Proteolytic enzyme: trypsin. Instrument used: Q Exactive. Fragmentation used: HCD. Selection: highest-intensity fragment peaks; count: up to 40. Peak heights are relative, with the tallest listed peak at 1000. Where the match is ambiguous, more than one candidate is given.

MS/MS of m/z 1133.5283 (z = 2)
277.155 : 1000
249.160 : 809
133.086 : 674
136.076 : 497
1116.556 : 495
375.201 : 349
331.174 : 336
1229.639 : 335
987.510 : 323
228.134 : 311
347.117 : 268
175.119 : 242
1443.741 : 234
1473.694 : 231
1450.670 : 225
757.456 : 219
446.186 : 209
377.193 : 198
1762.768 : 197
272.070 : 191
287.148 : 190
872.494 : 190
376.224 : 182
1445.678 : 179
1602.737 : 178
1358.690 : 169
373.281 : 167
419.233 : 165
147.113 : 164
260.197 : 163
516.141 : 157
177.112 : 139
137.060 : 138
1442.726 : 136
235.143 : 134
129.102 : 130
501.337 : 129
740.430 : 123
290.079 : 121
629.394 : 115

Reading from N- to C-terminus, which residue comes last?
Lysine, symbol K.

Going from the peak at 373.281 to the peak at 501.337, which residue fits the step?
Subtraction gives 128.056, which matches the residue mass of glutamine (Q) (128.059).

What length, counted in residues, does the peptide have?
A total of 18 residues.

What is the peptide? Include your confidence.
1. LYVQC[+57.0215]EDELEDDQQQLLK: 99%

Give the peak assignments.
y_1-H2O (129.102); immonium Y (136.076); y_1 (147.113); internal VQ (228.134); a_2 (249.160); y_2 (260.197); internal C[+57.0215]E-H2O (272.070); b_2 (277.155); internal C[+57.0215]E (290.079); y_3 (373.281); b_3 (376.224); y_4 (501.337); y_5 (629.394); y_6-NH3 (740.430); y_6 (757.456); y_7 (872.494); y_8 (987.510); y_9 (1116.556); y_10 (1229.639); y_11 (1358.690); y_12 (1473.694); y_13 (1602.737); y_14 (1762.768)

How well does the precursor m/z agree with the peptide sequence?
The error is -2.2 ppm relative to the theoretical m/z of 1133.5308.

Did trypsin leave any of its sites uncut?
None.